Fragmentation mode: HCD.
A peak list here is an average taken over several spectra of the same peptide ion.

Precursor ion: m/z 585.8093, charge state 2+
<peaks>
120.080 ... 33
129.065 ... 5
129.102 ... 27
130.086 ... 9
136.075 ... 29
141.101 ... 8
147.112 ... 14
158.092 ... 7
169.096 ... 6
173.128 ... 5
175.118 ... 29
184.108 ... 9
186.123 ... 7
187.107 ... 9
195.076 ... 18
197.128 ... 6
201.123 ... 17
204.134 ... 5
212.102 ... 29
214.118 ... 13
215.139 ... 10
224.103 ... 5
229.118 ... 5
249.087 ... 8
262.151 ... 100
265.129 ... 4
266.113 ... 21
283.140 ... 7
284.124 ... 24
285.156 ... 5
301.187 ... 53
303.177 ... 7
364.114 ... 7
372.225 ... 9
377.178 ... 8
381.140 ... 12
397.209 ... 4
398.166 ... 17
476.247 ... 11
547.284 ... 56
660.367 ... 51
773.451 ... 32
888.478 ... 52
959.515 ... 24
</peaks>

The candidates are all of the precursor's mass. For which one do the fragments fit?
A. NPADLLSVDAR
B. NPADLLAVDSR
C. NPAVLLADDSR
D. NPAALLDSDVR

It's B: NPADLLAVDSR.

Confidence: secure, 99%
Peak labels:
y2+ 262.15
y5+ 547.28
y8+ 888.48
y6+ 660.37
y7+ 773.45
y1+ 175.12
b2+ 212.10
y9+ 959.52
int. PAD 284.12
b3-NH3+ 266.11
b2-NH3+ 195.08
int. DL-CO 201.12
b4+ 398.17
b4-NH3+ 381.14
y4+ 476.25
a2+ 184.11
y3+ 377.18
int. PA-CO 141.10
b3+ 283.14
y1-NH3+ 158.09
int. PA 169.10
int. DL 229.12
b3-H2O+ 265.13
int. PADL 397.21